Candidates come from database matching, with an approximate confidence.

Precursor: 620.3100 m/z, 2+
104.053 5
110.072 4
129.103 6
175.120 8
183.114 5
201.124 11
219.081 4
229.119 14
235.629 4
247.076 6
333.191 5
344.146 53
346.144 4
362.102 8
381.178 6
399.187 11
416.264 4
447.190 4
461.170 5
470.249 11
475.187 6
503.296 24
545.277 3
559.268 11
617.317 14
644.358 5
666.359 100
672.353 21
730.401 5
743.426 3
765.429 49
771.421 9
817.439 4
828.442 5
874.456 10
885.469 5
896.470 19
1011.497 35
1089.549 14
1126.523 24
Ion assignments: 175.120 [y1] | 416.264 [y3] | 503.296 [y4] | 666.359 [y5] | 765.429 [y6] | 896.470 [y7] | 1011.497 [y8] | 1126.523 [y9] | 229.119 [b2] | 344.146 [b3] | 475.187 [b4] | 201.124 [a2] | 447.190 [a4] | 219.081 [internal DM-CO] | 247.076 [internal DM] | 346.144 [internal DMV] | 362.102 [internal DDM] | 461.170 [internal DDMV] | 104.053 [imm(M)]
First choice: LDDMVYSQLR (high, 99%)
Monoisotopic mass: 1238.5965 Da | Matched intensity: 70% | Backbone bonds with an ion: 8 of 9 | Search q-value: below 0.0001 | Source protein: Protein HflC (DVU_0683, Q72E95) | Residues: 114-123 | Observed mass: 1238.605 Da | Stretches of unproven order: Q8-L9
Likely also present: GRDVMLVGGTGSLFHTGR (3+, m/z 620.66): 333.191 [y3] | 470.249 [y4] | 559.268 [b5] | 617.317 [y5] | 672.353 [b6] | 730.401 [y6] | 771.421 [b7] | 817.439 [y7] | 828.442 [b8] | 874.456 [y8] | 885.469 [b9] | 1089.549 [y11]

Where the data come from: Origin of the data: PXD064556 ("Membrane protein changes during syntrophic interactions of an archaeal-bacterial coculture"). Species listed for the study: Nitratidesulfovibrio vulgaris str. Hildenborough and Methanococcus maripaludis S2. Sample details: material: whole cells; medium: CCMA medium, anaerobic, 37 °C; time: stationary phase. For digestion, trypsin was used. Peptides were fragmented with HCD and the spectra were recorded on Orbitrap Exploris 480.